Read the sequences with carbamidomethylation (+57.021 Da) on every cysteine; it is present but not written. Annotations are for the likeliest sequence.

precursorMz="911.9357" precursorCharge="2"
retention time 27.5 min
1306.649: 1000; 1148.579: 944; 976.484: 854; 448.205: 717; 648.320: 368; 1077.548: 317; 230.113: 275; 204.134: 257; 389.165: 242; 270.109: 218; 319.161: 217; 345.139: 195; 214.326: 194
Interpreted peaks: [(204.134, "y2 +GK"), (319.161, "y3 +D"), (448.205, "y4 +E"), (648.320, "y6 +TV"), (1077.548, "y10"), (1148.579, "y11 +A"), (1306.649, "y13 +SA"), (389.165, "b4"), (270.109, "b3-H2O"), (230.113, "internal TQ"), (345.139, "internal DTQ")]
Candidates, best first:
* ATDTQSAATSQLTVEDGK (0.99)
Elemental formula: C73H123N21O33; Calculated monoisotopic mass: 1821.8592 Da; Error: -1.3 ppm; Matched intensity: 82%; Bond coverage: 8 of 17; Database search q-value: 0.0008; Residues whose order the peaks leave open: A1-T4, S6-A7, T9-L12, T13-V14, G17-K18

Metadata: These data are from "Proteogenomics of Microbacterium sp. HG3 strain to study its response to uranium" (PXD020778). The sample analysed here came from Microbacterium sp. The study examines the proteome of Microbacterium sp. HG3 exposed to 10 µM uranyl nitrate compared with unexposed control cultures. Samples were taken 30 min, 4 h and 24 h after exposure, and spectra were searched against a protein database derived from the strain's complete genome. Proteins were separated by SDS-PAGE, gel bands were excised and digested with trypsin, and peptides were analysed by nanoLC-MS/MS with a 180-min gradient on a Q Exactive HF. Conditions of this sample: strain: HG3. Proteins were cut into peptides with trypsin. Recorded on Q Exactive HF.